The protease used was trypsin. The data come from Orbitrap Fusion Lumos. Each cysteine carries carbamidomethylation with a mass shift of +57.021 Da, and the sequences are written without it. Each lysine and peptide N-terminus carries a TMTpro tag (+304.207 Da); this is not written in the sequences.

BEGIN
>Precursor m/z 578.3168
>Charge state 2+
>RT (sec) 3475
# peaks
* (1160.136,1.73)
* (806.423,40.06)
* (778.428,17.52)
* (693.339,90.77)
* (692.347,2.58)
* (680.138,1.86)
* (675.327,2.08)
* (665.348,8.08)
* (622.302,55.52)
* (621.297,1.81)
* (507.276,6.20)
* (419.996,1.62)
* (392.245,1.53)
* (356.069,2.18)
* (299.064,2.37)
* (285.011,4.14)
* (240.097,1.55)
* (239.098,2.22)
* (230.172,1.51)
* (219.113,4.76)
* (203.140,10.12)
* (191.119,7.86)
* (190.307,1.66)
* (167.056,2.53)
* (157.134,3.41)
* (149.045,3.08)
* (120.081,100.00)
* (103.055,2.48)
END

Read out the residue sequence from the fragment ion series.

The neutral mass calculated from the precursor m/z 578.3168 and charge 2+ is 1154.619 Da.

Take a proton (1.007) as the start and read the b series from the N-terminus:
b1 392.245: +391.238 = S with the terminal +304.21
b2 507.276: +115.031 = D
b3 622.302: +115.026 = D
b4 693.339: +71.037 = A
b5 806.423: +113.084 = L/I
MH+ less water exceeds the last b ion by 331.19, corresponding to an unassigned stretch

So far the sequence reads SDDAL[331.19 Da], with masses in place of the unread parts. Read L as L or I.

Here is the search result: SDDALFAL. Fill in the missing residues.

331.19: FAL, 331.190 by calculation
Calculated mass 1154.614 Da; observed 1154.619 Da.

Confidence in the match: firm
Ion assignments: 120.081 [imm F] | 191.119 [internal FA-28] | 203.140 [y2] | 219.113 [internal FA] | 392.245 [b1] | 507.276 [b2] | 622.302 [b3] | 665.348 [a4] | 675.327 [b4-18] | 693.339 [b4] | 778.428 [a5] | 806.423 [b5]